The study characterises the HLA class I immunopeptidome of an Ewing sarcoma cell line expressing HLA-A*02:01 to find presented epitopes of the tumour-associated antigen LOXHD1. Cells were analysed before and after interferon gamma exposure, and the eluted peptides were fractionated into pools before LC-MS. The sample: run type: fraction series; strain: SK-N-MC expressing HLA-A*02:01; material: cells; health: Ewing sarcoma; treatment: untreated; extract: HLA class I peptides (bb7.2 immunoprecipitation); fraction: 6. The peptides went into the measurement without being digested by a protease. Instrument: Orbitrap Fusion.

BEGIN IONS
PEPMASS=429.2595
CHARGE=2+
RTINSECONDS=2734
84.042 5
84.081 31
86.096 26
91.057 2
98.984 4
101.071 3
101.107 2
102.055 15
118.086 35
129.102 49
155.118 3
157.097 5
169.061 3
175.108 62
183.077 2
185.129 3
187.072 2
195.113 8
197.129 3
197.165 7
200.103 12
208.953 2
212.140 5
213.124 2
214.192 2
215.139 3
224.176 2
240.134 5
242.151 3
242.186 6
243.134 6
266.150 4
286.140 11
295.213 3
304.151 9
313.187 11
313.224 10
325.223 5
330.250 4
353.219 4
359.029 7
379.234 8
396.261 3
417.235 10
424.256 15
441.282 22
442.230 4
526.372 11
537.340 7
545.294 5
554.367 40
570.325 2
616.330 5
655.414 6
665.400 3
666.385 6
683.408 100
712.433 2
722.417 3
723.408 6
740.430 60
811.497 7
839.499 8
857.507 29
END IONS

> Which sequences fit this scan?
1. KLAQIEGV | 0.99

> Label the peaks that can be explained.
84.081 = imm K-NH3, 86.096 = imm L/I, 101.071 = imm Q, 101.107 = a1, 102.055 = imm E, 118.086 = y1, 157.097 = y2-H2O, 169.061 = int(EG-H2O), 175.108 = y2, 185.129 = int(LA), 187.072 = int(EG), 200.103 = int(AQ), 212.140 = b4-H2O²⁺, 214.192 = a2, 215.139 = int(IE-CO), 224.176 = b2-H2O, 242.151 = int(QI), 242.186 = b2, 243.134 = int(IE), 286.140 = y3-H2O, 295.213 = b3-H2O, 304.151 = y3, 313.187 = int(LAQ), 313.224 = b3, 417.235 = y4, 424.256 = b4-NH3, 441.282 = b4, 442.230 = int(AQIE), 526.372 = a5, 537.340 = b5-NH3, 545.294 = y5, 554.367 = b5, 616.330 = y6, 655.414 = a6, 665.400 = b6-H2O, 666.385 = b6-NH3, 683.408 = b6, 712.433 = a7, 722.417 = b7-H2O, 723.408 = b7-NH3, 740.430 = b7, 857.507 = p

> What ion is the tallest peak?
It is b6 at m/z 683.408: the first 6 residues (KLAQIE), charge 1+.

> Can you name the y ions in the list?
y1, y2, y3, y4, y5 and y6.

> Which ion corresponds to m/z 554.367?
Peak at m/z 554.367, assigned b5: the first 5 residues (KLAQI), charge 1+.

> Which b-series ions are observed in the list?
b2, b3, b4, b5, b6 and b7.